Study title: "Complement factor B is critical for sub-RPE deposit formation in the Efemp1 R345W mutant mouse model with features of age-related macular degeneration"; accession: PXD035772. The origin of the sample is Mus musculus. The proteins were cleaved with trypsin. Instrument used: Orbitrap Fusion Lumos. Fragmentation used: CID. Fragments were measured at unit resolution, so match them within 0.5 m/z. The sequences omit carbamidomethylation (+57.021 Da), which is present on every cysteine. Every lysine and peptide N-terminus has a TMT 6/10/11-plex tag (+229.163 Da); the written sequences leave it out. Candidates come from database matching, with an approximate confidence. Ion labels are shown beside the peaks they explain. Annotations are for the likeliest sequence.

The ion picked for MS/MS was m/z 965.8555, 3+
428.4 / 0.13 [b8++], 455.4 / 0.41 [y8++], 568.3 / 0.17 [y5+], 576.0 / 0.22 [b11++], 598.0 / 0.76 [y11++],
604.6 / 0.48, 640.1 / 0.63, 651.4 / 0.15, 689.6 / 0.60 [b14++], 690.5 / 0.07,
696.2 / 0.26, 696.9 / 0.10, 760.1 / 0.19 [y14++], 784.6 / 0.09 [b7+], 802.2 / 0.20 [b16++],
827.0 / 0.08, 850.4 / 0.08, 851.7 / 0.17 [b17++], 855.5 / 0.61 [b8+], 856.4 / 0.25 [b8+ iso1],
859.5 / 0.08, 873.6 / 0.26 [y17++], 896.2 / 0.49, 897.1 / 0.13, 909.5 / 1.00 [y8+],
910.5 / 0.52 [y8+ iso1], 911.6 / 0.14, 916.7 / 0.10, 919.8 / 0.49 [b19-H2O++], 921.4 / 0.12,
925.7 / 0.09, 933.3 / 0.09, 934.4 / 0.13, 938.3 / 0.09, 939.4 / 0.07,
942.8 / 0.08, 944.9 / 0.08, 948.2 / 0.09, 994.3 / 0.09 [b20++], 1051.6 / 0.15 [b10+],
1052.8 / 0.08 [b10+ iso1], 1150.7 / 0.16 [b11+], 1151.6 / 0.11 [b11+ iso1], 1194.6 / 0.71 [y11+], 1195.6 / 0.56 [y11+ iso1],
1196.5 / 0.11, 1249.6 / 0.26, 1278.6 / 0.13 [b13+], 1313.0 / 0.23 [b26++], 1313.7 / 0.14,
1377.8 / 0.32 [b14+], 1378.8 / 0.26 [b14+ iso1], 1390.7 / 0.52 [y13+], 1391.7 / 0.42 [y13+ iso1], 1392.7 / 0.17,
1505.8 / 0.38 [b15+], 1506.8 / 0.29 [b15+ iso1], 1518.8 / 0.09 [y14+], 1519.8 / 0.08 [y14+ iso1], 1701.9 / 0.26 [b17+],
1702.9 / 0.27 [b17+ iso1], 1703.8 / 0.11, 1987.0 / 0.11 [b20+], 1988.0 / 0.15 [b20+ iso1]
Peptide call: AVQGGAAAPVVGAVQPVPGMPPM(ox)PQAPR (confidence 90%)
Share of listed intensity explained: 72%
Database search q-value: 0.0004
Protein: U1 small nuclear ribonucleoprotein A (Snrpa, Q62189)
Position in protein: 130-157